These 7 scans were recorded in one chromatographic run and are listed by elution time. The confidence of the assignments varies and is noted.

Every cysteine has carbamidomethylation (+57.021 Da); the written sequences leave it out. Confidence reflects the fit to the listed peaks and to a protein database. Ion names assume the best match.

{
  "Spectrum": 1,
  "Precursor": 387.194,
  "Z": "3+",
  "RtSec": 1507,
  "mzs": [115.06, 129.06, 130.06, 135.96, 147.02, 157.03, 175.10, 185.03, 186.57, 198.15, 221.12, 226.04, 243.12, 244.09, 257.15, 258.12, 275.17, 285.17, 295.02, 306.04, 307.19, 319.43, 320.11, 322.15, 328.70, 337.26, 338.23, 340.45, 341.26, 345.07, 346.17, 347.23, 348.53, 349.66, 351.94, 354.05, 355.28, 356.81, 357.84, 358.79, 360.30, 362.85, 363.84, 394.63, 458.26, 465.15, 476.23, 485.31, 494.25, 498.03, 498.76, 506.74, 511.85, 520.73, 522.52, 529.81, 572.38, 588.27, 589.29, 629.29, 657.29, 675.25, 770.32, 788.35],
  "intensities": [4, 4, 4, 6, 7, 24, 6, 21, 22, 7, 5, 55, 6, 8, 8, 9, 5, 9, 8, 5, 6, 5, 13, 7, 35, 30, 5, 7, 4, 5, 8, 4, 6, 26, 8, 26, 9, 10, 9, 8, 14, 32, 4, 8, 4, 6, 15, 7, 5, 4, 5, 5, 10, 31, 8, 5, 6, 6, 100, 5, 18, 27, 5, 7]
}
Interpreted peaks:
* 147.02 = y1 +K
* 275.17 = y2 +Q
* 186.57 = y3++ +P
* 485.31 = y4 +L
* 572.38 = y5 +S
* 629.29 = y6 +G
* 529.81 = y9++ +T[Formyl]HY
* 185.03 = b3++ +TT[Formyl]H
* 588.27 = b5 +YG
* 295.02 = b5++
* 675.25 = b6 +S
* 788.35 = b7 +L
* 258.12 = y2-NH3
* 520.73 = y9-H2O++
* 657.29 = b6-H2O
* 135.96 = immonium Y
Best hit: TT[Formyl]HYGSLPQK
Posterior probability: 0.60
Other possibilities: [Formyl]-TTHYGSLPQK (prob. 0.10); TTHYGS[Formyl]LPQK (prob. 0.05); T[Formyl]THYGSLPQK (prob. 0.05); other (prob. 0.20)
These differ only in where the modification sits.
Observed mass: 1158.560 Da

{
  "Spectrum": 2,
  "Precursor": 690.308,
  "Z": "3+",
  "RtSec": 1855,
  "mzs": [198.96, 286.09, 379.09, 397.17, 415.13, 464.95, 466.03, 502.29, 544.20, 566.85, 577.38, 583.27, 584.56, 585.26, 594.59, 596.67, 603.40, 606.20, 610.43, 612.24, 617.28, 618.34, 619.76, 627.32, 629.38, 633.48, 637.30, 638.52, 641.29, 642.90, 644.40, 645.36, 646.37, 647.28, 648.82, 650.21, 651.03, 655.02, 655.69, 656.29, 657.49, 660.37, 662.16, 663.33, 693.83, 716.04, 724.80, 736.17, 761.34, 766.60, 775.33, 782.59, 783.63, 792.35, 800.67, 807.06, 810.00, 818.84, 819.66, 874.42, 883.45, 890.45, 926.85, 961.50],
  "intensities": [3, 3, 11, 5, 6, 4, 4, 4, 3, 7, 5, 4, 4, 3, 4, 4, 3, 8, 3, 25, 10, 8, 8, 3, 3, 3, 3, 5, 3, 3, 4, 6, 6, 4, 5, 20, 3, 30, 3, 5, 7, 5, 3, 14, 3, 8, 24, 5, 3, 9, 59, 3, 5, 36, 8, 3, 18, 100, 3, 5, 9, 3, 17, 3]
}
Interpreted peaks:
* 646.37 = y5
* 890.45 = y7 +DE
* 566.85 = y9++ +IE
* 617.28 = y10++ +T
* 724.80 = y12++ +NT
* 818.84 = y14++ +ST
* 883.45 = y15++ +E
* 926.85 = y16++ +S
* 766.60 = y13-H2O++
* 810.00 = y14-H2O++
* 286.09 = b3-H2O
* 415.13 = b4-H2O
* 775.33 = y6 or y13++
Best hit: ESSESTNTTIEDEDT[Formyl]KVR
Posterior probability: 0.70
Other possibilities: ESSESTNTT[Formyl]IEDEDTKVR (prob. 0.05); other (prob. 0.25)
These differ only in where the modification sits.
Observed mass: 2067.902 Da

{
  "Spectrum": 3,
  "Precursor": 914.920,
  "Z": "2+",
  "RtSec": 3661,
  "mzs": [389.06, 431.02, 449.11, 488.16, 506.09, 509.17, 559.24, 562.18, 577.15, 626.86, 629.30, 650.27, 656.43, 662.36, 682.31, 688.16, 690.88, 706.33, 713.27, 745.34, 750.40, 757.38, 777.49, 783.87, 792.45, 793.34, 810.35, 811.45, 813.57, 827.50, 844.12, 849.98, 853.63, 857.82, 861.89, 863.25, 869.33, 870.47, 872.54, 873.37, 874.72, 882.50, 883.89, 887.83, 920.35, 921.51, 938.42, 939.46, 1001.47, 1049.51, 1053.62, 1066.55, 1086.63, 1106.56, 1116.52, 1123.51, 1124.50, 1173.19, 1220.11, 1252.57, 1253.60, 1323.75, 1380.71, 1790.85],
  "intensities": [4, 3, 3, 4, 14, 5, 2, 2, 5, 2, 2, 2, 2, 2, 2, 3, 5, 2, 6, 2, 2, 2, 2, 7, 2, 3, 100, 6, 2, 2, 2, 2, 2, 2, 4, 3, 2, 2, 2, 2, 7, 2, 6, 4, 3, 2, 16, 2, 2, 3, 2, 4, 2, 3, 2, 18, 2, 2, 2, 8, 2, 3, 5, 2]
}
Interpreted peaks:
* 509.17 = y5
* 656.43 = y6 +F
* 713.27 = y7 +G
* 810.35 = y8 +P
* 938.42 = y9 +K
* 1066.55 = y10 +Q
* 1123.51 = y11 +G
* 562.18 = y11++
* 1252.57 = y12 +E
* 626.86 = y12++
* 1380.71 = y14 +GA
* 690.88 = y14++
* 783.87 = y15++ +W
* 827.50 = y16++ +S
* 449.11 = b3 +[Formyl]-FSW
* 506.09 = b4 +G
* 577.15 = b5 +A
* 1116.52 = b10
* 793.34 = y8-NH3
* 920.35 = y9-H2O
* 1049.51 = y10-NH3
* 1106.56 = y11-NH3
* 431.02 = b3-H2O
* 488.16 = b4-H2O
* 688.16 = b6-H2O
* 873.37 = b8-H2O
* 1001.47 = b9-H2O
* 863.25 = a8
* 811.45 = y8 iso1
* 921.51 = y9-H2O iso1
* 939.46 = y9 iso1
* 1124.50 = y11 iso1
* 1253.60 = y12 iso1
Best hit: [Formyl]-FSWGAEGQKPGFGYGGR
Posterior probability: 0.75
Other possibilities: FS[Formyl]WGAEGQKPGFGYGGR (prob. 0.10)
These differ only in where the modification sits.
Observed mass: 1827.825 Da

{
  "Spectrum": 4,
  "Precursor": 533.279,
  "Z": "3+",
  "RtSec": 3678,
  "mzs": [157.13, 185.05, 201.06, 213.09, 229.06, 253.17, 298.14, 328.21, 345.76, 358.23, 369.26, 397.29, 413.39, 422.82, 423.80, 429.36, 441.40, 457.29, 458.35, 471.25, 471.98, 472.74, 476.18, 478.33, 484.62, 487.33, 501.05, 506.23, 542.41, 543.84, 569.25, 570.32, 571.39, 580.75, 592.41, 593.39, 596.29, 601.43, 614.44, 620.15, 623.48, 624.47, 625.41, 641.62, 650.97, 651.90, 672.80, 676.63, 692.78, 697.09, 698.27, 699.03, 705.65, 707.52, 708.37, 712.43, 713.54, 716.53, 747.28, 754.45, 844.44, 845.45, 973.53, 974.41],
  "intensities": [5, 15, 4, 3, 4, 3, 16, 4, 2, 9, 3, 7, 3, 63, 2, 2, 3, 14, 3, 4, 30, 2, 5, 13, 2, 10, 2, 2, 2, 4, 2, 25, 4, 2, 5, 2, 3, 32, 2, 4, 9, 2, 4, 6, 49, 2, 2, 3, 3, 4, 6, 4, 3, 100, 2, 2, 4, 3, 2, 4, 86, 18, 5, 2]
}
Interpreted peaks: no ion series assigned
Best hit: unidentified
Observed mass: 1596.815 Da

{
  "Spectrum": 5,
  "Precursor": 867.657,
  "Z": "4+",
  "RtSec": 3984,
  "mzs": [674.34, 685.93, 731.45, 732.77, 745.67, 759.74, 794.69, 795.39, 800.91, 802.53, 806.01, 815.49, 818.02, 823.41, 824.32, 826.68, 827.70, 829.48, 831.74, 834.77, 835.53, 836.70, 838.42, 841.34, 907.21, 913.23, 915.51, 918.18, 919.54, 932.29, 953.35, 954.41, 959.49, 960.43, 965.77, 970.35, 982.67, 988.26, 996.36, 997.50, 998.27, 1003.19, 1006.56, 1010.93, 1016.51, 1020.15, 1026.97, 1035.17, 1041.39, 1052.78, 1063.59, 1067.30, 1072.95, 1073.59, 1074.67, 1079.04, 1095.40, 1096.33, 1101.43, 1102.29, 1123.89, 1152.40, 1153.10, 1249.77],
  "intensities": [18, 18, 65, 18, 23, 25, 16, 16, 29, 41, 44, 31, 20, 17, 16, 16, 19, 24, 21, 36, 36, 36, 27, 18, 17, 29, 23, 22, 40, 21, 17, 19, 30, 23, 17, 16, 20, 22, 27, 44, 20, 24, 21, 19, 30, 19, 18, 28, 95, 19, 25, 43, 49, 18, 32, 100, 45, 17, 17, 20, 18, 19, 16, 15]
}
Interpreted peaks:
* 731.45 = y7
* 919.54 = y9 +GM
* 1006.56 = y10 +S
* 1063.59 = y11 +G
* 836.70 = y18++
* 1067.30 = b18++
* 1095.40 = b19++ +G
* 802.53 = b22+++ +GGT
* 1079.04 = b31+++
Best hit: KEAES[Formyl]CDCLQGFQLTHSLGGGTGSGMGTLLISK
Posterior probability: 0.30
Other possibilities: [Formyl]-KEAESCDCLQGFQLTHSLGGGTGSGMGTLLISK (prob. 0.15); KEAESCDCLQGFQLTHS[Formyl]LGGGTGSGMGTLLISK (prob. 0.05); K[Formyl]EAESCDCLQGFQLTHSLGGGTGSGMGTLLISK (prob. 0.05); other (prob. 0.45)
These differ only in where the modification sits.
Observed mass: 3466.599 Da

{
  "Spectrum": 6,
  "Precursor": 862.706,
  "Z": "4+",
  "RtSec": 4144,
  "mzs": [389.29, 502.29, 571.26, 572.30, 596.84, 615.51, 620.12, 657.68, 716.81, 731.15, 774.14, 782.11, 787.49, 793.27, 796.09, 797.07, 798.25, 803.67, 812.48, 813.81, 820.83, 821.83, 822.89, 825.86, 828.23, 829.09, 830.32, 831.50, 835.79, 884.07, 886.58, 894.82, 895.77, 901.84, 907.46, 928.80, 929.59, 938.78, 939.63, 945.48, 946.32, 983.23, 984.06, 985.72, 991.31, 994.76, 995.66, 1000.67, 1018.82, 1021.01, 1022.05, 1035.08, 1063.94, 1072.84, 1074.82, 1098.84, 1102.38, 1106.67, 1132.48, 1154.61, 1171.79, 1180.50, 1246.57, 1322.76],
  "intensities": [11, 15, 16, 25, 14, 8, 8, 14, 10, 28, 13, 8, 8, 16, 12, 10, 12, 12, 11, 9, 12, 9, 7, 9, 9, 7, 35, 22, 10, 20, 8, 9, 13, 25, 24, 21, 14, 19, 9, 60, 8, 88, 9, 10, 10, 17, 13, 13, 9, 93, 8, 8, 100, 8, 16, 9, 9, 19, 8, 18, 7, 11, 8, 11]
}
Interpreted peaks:
* 389.29 = y3 +EKL
* 502.29 = y4 +I
* 615.51 = y5 +L
* 886.58 = y8 +SAL
* 1322.76 = y27++
* 1000.67 = y30+++ +M[Oxidation]AH
* 894.82 = b17++
* 994.76 = b19++ +SI
* 1074.82 = b20++ +C
* 1246.57 = b25++
* 945.48 = b29+++
* 983.23 = b30+++ +L
* 1021.01 = b31+++ +I
* 1063.94 = b32+++ +E
* 985.72 = b19-H2O++
* 774.14 = b14++ or b22+++
Best hit: IVVHM[Oxidation]AHALKPGEFGLASICN[Deamidated]GGGGASALLIEKL
Posterior probability: 0.60
Other possibilities: other (prob. 0.40)
Observed mass: 3446.795 Da

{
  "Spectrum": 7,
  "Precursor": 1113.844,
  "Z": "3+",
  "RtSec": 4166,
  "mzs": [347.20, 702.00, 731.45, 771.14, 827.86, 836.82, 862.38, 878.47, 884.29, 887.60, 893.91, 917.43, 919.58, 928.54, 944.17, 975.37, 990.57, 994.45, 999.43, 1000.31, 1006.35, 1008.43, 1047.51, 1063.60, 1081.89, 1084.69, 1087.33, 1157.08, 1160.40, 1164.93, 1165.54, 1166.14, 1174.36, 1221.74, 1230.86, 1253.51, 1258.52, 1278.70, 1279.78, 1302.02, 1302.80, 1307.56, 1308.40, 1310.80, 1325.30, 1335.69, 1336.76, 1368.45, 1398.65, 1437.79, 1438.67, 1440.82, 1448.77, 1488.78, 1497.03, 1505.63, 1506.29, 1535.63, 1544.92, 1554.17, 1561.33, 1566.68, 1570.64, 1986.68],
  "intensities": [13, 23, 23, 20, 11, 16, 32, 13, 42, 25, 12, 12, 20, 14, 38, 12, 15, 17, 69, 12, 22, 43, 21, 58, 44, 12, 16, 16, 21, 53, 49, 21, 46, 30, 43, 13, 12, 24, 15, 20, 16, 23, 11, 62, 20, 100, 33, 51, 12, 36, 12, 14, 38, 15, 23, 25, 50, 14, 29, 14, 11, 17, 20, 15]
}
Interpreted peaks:
* 347.20 = y3 +ISK
* 731.45 = y7
* 862.38 = y8 +M
* 919.58 = y9 +G
* 1063.60 = y11 +GS
* 1221.74 = y13 +GT
* 1278.70 = y14 +G
* 1335.69 = y15 +G
* 1448.77 = y16 +L
* 836.82 = y18++ +HS
* 887.60 = y19++ +T
* 944.17 = y20++ +L
* 1008.43 = y21++ +Q
* 1081.89 = y22++ +F
* 1174.36 = y24++ +QG
* 1230.86 = y25++ +L
* 1310.80 = y26++ +C
* 1368.45 = y27++ +D
* 1505.63 = y29++ +S[Formyl]C
* 1570.64 = y30++ +E
* 1047.51 = y30+++
* 1566.68 = b13
* 1440.82 = b28++
* 1554.17 = b30++ +LI
* 878.47 = y19-H2O++
* 1561.33 = y30-H2O++
* 975.37 = b8-H2O
* 1160.40 = b10-H2O
* 1307.56 = b11-H2O
* 1544.92 = b30-H2O++
* 1497.03 = b29++ or y29-H2O++
* 1279.78 = y14 iso1
* 1308.40 = b11-H2O iso1
* 1336.76 = y15 iso1
Best hit: EAES[Formyl]CDCLQGFQLTHSLGGGTGSGMGTLLISK
Posterior probability: 0.85
Other possibilities: other (prob. 0.15)
Monoisotopic mass: 3338.5217 Da
Observed mass: 3338.510 Da
Residues whose order the peaks leave open: E1-A2, S4-C5, Q9-G10, H15-S16, G20-T21, G22-S23, G26-L28, S31-K32

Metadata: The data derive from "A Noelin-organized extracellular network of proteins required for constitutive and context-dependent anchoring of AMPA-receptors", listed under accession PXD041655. Species listed for the study: Mus musculus and Rattus norvegicus. Recorded for this sample: method: Orbitrap Elite, nanoLC-MS/MS, CID top-10, positive; genotype: wild type; treatment: affinity purification with anti-GluA1-4 antibody mix. Digestion of the proteins employed trypsin. Fragment ions were generated by CID. Fragment tolerance: 0.5 m/z.